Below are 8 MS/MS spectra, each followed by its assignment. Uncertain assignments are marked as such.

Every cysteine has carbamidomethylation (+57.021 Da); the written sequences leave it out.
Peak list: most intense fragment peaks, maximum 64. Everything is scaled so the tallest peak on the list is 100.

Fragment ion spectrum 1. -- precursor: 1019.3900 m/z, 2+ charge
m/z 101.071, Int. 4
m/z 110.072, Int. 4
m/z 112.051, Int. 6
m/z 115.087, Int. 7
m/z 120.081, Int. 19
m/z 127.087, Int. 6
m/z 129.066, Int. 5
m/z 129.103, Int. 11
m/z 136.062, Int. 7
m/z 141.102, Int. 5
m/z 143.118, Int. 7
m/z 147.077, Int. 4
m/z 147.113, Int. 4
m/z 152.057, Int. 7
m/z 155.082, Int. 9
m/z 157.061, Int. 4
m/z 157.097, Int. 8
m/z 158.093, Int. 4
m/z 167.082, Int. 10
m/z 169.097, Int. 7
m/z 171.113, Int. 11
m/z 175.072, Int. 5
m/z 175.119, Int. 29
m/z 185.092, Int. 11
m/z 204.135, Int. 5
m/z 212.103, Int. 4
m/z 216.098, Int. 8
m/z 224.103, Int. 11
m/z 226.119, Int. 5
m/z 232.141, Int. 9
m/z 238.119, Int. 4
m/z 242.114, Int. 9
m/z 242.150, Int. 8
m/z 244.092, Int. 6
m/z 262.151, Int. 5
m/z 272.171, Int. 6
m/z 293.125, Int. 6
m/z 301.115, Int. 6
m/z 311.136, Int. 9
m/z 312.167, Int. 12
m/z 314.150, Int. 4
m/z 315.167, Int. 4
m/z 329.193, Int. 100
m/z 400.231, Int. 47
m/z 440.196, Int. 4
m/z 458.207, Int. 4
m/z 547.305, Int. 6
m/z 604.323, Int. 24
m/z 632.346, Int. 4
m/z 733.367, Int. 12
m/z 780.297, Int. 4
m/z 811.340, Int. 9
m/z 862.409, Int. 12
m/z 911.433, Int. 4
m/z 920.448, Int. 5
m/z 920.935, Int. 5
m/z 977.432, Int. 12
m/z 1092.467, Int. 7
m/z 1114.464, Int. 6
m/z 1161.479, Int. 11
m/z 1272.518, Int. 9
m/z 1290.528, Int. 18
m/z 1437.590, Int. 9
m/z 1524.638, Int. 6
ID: SSSGPSFES(ph)DDEEGFAPGR
How sure: 99%
Molecular formula: C81H117N22O38P
Cleavages seen: 11 of 18
Observed mass: 2036.765 Da
Fragment matches: 120.081: F immonium | 127.087: int GP-CO | 141.102: int AP-CO | 147.077: a2 | 155.082: int GP | 157.061: b2-H2O | 157.097: int PS-CO | 158.093: y1-NH3 | 167.082: int PS-H2O | 169.097: int AP | 175.072: b2 | 175.119: y1 | 185.092: int PS | 224.103: int SGP-H2O | 226.119: int APG | 232.141: y2 | 242.114: int SGP | 244.092: b3-H2O | 301.115: b4-H2O | 312.167: y3-NH3 | 329.193: y3 | 400.231: y4 | 547.305: y5 | 604.323: y6 | 733.367: y7 | 811.340: y15-H3PO4++ | 862.409: y8 | 977.432: y9 | 1092.467: y10 | 1161.479: y11-H3PO4 | 1290.528: y12-H3PO4 | 1437.590: y13-H3PO4 | 1524.638: y14-H3PO4

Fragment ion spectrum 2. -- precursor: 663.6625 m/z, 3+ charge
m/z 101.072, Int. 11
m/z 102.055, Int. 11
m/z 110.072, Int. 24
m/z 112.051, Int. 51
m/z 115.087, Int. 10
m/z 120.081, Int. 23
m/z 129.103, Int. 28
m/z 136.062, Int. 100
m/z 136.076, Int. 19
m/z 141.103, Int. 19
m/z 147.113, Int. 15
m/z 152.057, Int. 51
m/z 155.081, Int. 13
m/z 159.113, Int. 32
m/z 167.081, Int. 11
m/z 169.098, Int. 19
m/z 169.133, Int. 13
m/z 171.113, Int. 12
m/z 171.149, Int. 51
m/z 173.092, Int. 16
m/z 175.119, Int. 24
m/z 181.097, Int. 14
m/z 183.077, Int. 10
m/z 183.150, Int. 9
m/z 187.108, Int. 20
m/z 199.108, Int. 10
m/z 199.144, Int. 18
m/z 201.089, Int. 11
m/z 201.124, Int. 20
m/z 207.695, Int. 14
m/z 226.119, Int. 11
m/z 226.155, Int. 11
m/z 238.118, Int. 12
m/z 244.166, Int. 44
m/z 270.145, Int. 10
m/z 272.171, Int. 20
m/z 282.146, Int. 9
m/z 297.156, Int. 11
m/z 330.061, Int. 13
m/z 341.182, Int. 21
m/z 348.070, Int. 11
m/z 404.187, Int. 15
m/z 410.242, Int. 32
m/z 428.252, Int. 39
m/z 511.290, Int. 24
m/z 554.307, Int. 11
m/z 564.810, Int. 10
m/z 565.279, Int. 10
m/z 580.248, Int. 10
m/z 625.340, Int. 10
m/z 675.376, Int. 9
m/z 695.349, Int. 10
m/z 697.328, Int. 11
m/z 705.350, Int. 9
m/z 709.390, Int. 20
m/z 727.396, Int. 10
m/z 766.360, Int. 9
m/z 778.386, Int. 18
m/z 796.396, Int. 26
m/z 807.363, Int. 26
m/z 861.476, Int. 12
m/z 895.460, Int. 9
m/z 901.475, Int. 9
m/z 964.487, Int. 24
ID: VVTGHSNTVSVTPTT(ph)PSPK
How sure: 75%
Also possible: VVTGHSNTVSVTPTTPS(ph)PK (10%); VVTGHSNTVSVT(ph)PTTPSPK (10%)
Observed mass: 1987.966 Da
Fragment matches for the leading candidate: 110.072: H immonium | 129.103: y1-H2O | 147.113: y1 | 171.149: a2 | 199.144: b2 | 226.155: y2-H2O | 244.166: y2 | 282.146: int PSP | 404.187: y7++ | 410.242: y4-H2O | 428.252: y4 | 511.290: y5-H3PO4 | 695.349: b7 | 709.390: y7-H3PO4 | 778.386: b8-H2O | 796.396: b8 | 807.363: y7 | 895.460: b9 | 964.487: b10-H2O

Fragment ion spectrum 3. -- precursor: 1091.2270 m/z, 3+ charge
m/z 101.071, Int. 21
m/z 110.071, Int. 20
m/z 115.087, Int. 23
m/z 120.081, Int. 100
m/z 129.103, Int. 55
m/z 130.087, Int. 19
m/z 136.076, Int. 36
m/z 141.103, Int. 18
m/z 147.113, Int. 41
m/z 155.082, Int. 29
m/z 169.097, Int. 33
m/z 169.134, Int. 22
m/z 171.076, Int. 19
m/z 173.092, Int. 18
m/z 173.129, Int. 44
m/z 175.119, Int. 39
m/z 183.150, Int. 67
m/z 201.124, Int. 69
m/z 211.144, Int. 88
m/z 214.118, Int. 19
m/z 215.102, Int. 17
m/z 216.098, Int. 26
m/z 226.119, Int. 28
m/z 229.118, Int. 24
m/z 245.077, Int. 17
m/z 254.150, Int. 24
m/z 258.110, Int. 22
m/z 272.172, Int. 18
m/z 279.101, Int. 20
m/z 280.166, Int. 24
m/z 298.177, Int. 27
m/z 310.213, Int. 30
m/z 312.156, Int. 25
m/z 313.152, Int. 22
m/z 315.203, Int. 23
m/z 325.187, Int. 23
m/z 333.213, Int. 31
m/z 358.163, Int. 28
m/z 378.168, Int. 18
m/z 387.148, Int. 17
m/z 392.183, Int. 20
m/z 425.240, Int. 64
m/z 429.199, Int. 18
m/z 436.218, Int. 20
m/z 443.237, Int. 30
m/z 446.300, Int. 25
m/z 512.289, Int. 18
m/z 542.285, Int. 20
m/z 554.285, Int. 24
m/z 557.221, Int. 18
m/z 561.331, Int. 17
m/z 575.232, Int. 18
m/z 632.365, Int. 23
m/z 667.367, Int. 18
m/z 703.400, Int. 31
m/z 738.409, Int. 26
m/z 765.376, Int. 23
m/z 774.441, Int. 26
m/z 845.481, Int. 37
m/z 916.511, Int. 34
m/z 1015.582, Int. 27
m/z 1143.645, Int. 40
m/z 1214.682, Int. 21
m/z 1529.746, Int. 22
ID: LSPLVDELALYDVVNTPGVAADLSHISS(ph)PAK
How sure: 35%
Also possible: LSPLVDELALYDVVNTPGVAADLS(ph)HISSPAK (15%); LSPLVDELALYDVVNTPGVAADLSHIS(ph)SPAK (10%); anything else (40%)
Observed mass: 3270.659 Da
Fragment matches for the leading candidate: 110.071: H immonium | 129.103: y1-H2O | 130.087: y1-NH3 | 136.076: Y immonium | 147.113: y1 | 173.129: a2 | 201.124: b2 | 254.150: int PGV | 258.110: int AAD | 280.166: b3-H2O | 298.177: b3 | 310.213: int PLV | 313.152: int NTP | 315.203: y3 | 325.187: int PGVA | 358.163: int DEL | 378.168: int YDV | 392.183: int LYD | 425.240: int PLVD | 429.199: int DELA | 554.285: int PLVDE | 667.367: int PLVDEL | 765.376: y15++ | 1214.682: b11 | 1529.746: y15

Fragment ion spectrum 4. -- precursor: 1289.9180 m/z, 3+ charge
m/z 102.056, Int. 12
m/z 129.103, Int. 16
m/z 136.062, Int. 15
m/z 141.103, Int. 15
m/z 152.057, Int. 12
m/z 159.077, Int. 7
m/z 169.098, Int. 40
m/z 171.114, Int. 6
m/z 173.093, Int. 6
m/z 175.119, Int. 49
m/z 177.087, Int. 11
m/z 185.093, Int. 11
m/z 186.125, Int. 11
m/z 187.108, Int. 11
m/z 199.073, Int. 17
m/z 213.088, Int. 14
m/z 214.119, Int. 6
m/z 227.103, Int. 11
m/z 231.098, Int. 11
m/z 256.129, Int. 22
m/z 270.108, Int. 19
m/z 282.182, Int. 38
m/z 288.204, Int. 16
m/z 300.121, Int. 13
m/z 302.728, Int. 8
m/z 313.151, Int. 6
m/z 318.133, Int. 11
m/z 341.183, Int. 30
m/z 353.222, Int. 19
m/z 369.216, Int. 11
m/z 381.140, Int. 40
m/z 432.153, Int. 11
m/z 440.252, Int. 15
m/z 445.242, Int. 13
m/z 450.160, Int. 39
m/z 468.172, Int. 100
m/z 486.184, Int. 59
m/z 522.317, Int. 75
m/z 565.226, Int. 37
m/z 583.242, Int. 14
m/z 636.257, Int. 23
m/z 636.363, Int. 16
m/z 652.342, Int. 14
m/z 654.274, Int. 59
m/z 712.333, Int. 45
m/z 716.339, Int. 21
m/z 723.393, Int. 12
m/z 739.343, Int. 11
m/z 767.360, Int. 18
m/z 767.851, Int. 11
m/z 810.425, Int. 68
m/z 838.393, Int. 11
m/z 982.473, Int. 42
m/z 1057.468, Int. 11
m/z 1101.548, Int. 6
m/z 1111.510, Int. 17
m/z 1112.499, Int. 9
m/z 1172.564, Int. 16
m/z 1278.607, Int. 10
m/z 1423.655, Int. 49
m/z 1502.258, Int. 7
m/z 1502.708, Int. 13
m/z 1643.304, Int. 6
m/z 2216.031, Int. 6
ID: (pyro)-QGTESPALATSSTPDKPAS(ph)LAAGNEPSQEGDSSNPHIR
How sure: 85%
Also possible: anything else (15%)
Molecular formula: C156H248N47O66P
Cleavages seen: 15 of 37
Observed mass: 3866.732 Da
Fragment matches: 102.056: E immonium | 141.103: int PA-CO | 159.077: int GT | 169.098: int PA | 173.093: int AT | 175.119: y1 | 185.093: int SP | 213.088: int PD | 227.103: int EP | 231.098: int TE | 256.129: int SPA | 270.108: b3 | 282.182: int PAL | 288.204: y2 | 300.121: int TES-H2O | 313.151: int PSQ | 318.133: int TES | 341.183: int PDK | 353.222: int PALA | 369.216: int SPAL | 381.140: b4-H2O | 468.172: b5-H2O | 486.184: b5 | 522.317: y4 | 565.226: b6-H2O | 583.242: b6 | 636.257: b7-H2O | 636.363: y5 | 654.274: b7 | 712.333: y13++ | 723.393: y6 | 767.360: b8 | 767.851: y14-H2O++ | 810.425: y7 | 838.393: b9 | 982.473: y9 | 1111.510: y10 | 1172.564: y23-H3PO4++ | 1278.607: y25-H3PO4++ | 1423.655: y13 | 2216.031: y22-H3PO4

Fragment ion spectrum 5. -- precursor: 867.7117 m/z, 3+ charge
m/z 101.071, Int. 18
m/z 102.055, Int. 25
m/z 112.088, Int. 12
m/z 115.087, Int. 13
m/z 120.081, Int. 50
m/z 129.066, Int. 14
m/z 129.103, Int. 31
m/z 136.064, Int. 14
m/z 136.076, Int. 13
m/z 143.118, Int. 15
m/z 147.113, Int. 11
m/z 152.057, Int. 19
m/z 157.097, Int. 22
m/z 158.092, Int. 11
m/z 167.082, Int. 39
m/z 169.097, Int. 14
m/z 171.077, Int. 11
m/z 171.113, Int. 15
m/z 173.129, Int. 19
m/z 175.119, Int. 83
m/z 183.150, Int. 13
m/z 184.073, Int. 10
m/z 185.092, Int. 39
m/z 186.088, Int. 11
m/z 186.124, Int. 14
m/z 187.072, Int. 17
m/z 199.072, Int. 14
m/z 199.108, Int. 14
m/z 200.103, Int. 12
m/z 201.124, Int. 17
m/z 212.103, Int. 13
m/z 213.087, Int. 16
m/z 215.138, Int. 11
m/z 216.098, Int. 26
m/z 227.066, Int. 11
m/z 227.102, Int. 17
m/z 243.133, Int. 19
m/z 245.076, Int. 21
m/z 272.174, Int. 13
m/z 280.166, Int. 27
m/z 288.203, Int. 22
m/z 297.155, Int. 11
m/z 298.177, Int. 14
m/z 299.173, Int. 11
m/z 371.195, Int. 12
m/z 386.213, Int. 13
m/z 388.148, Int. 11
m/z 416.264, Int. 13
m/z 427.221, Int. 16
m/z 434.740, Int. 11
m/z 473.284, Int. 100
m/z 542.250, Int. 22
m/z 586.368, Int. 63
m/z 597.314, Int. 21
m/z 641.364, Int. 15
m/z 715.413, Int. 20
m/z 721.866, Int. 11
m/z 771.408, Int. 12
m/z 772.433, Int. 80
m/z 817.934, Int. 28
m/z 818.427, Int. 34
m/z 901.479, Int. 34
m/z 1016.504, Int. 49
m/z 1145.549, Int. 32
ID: TNGDSTESSS(ph)LPSLEDEGEIGQLR
How sure: 30%
Also possible: TNGDS(ph)TESSSLPSLEDEGEIGQLR (25%); TNGDSTES(ph)SSLPSLEDEGEIGQLR (15%); TNGDST(ph)ESSSLPSLEDEGEIGQLR (15%); anything else (15%)
Observed mass: 2600.113 Da
Fragment matches for the leading candidate: 101.071: Q immonium | 102.055: E immonium | 112.088: R-NH3 immonium | 158.092: y1-NH3 | 175.119: y1 | 199.072: b2-NH3 | 216.098: b2 | 280.166: int LPS-H2O | 288.203: y2 | 298.177: int LPS | 299.173: int IGQ | 388.148: b4 | 416.264: y3 | 427.221: int PSLE | 473.284: y4 | 542.250: int PSLED | 586.368: y5 | 715.413: y6 | 721.866: y13++ | 772.433: y7 | 901.479: y8 | 1016.504: y9 | 1145.549: y10

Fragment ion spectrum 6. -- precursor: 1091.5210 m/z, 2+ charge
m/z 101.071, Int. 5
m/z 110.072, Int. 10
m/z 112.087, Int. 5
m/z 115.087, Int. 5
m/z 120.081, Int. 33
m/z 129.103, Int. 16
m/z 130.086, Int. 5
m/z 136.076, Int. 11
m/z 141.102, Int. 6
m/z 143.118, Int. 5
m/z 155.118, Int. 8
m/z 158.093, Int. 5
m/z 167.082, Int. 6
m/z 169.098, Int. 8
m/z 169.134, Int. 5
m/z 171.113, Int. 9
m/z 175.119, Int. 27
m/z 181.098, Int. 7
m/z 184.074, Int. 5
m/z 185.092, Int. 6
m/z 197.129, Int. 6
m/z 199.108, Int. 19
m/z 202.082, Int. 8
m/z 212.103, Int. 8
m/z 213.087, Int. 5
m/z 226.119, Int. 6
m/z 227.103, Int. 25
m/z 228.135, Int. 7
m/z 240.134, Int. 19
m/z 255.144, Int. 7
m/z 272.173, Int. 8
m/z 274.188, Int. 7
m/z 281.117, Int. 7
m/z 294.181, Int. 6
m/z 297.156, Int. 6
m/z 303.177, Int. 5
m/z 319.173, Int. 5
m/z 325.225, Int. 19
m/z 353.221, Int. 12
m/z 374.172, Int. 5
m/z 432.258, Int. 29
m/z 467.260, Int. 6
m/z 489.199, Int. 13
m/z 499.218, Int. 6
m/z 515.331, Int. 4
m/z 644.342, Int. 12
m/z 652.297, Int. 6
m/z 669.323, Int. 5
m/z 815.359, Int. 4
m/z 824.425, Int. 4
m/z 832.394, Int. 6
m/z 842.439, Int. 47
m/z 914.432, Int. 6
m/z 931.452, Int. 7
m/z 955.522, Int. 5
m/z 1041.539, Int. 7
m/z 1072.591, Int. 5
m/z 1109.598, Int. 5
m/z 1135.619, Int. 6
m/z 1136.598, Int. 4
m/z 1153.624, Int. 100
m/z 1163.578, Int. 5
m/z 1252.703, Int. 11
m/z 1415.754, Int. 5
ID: GLS(ph)INSDYVPTLPTPDLSGR
How sure: 70%
Also possible: GLSINS(ph)DYVPTLPTPDLSGR (30%)
Observed mass: 2181.027 Da
Fragment matches for the leading candidate: 112.087: R-NH3 immonium | 136.076: Y immonium | 143.118: a2 | 158.093: y1-NH3 | 169.134: int VP-CO | 171.113: b2 | 175.119: y1 | 181.098: int PT-H2O | 184.074: int NS-H2O | 185.092: int PD-CO | 197.129: int VP | 199.108: int PT | 202.082: int NS | 213.087: int PD | 228.135: int IN | 240.134: b3-H3PO4 | 319.173: y3 | 353.221: b4-H3PO4 | 432.258: y4 | 467.260: b5-H3PO4 | 644.342: y6 | 669.323: b7-H3PO4 | 824.425: y8-H2O | 842.439: y8 | 931.452: b9-H3PO4 | 955.522: y9 | 1135.619: y11-H2O | 1136.598: y11-NH3 | 1153.624: y11 | 1252.703: y12 | 1415.754: y13

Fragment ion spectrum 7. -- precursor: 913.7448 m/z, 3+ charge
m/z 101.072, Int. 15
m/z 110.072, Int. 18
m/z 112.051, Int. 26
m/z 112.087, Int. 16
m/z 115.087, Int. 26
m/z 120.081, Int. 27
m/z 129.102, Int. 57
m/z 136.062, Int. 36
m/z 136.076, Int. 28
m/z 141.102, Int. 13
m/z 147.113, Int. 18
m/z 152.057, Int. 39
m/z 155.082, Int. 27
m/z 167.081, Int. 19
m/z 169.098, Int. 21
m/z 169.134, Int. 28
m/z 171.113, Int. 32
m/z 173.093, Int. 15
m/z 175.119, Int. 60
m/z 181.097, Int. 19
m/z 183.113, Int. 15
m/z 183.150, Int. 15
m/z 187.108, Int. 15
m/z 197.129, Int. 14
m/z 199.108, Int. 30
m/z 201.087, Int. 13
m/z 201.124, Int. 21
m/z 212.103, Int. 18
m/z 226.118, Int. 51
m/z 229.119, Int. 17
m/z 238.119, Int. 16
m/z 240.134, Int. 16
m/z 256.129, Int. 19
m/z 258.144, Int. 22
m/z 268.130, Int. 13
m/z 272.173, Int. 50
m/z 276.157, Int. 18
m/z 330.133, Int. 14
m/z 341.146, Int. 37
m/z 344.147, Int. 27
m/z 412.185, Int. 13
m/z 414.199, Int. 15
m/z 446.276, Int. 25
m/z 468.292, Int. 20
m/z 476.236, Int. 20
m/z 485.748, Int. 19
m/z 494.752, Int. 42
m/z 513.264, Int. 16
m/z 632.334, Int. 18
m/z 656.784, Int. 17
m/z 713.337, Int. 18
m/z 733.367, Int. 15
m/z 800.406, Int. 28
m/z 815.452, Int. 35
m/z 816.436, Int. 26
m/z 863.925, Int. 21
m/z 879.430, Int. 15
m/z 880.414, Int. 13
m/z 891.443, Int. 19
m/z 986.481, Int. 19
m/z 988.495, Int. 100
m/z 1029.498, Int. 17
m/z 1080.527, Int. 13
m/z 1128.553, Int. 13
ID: IDPQDATGKDVS(ph)DSELPGTSAVAEEK
How sure: 40%
Also possible: IDPQDATGKDVSDS(ph)ELPGTSAVAEEK (30%); IDPQDAT(ph)GKDVSDSELPGTSAVAEEK (20%)
Observed mass: 2738.213 Da
Fragment matches for the leading candidate: 101.072: Q immonium | 129.102: y1-H2O | 147.113: y1 | 201.124: a2 | 229.119: b2 | 238.119: int PGT-H2O | 256.129: int PGT | 258.144: y2-H2O | 276.157: y2 | 330.133: int AEE | 341.146: int DPQ | 412.185: int PQDA | 414.199: int PGTSA | 476.236: y4 | 485.748: y10-H2O++ | 494.752: y10++ | 513.264: int PGTSAV | 733.367: y7 | 891.443: y9 | 988.495: y10

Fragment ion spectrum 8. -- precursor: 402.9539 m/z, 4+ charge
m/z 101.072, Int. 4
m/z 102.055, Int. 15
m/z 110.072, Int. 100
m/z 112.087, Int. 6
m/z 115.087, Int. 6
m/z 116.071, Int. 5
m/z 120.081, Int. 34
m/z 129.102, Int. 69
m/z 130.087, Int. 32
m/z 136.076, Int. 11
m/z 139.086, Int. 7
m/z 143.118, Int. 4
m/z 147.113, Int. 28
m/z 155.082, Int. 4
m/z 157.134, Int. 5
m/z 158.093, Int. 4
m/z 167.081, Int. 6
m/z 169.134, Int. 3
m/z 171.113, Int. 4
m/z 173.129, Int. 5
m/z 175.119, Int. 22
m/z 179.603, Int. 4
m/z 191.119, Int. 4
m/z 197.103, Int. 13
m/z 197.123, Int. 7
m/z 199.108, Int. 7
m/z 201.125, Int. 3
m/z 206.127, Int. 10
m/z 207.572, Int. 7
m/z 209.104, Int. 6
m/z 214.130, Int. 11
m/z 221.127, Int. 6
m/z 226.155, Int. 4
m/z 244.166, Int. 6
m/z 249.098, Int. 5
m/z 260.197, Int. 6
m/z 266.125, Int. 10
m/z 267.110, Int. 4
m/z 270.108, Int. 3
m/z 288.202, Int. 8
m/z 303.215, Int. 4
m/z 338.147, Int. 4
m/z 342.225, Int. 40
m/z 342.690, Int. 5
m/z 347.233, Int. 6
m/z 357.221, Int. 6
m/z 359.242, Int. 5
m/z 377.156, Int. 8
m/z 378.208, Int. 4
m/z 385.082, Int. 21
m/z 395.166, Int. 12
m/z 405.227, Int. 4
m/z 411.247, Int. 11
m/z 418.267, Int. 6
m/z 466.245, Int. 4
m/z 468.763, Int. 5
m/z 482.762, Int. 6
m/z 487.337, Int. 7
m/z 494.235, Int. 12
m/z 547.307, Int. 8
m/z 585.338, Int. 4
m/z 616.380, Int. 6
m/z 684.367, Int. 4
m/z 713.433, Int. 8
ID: GRKS(ph)PTFAHEASLK
How sure: 95%
Molecular formula: C67H110N21O23P
Cleavages seen: 9 of 13
Observed mass: 1607.786 Da
Fragment matches: 102.055: E immonium | 110.072: H immonium | 112.087: R-NH3 immonium | 120.081: F immonium | 129.102: y1-H2O | 130.087: y1-NH3 | 147.113: y1 | 171.113: int PT-CO | 197.103: b2-NH3 | 199.108: int PT | 201.125: y4-NH3++ | 206.127: b4-H3PO4++ | 209.104: int AH | 214.130: b2 | 249.098: int HE-H2O | 260.197: y2 | 267.110: int HE | 338.147: int AHE | 342.225: b3 | 342.690: y6++ | 347.233: y3 | 378.208: y7++ | 411.247: b4-H3PO4 | 418.267: y4 | 482.762: b9-H3PO4++ | 547.307: y5 | 684.367: y6

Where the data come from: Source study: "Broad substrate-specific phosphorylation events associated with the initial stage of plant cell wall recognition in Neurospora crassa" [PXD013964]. Source species: Neurospora crassa. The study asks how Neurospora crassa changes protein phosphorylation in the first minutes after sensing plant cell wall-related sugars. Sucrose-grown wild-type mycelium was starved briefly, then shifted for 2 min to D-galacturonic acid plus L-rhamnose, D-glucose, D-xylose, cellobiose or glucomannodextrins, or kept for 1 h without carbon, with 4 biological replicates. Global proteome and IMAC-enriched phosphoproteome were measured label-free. Protease: trypsin. MS used: Q Exactive.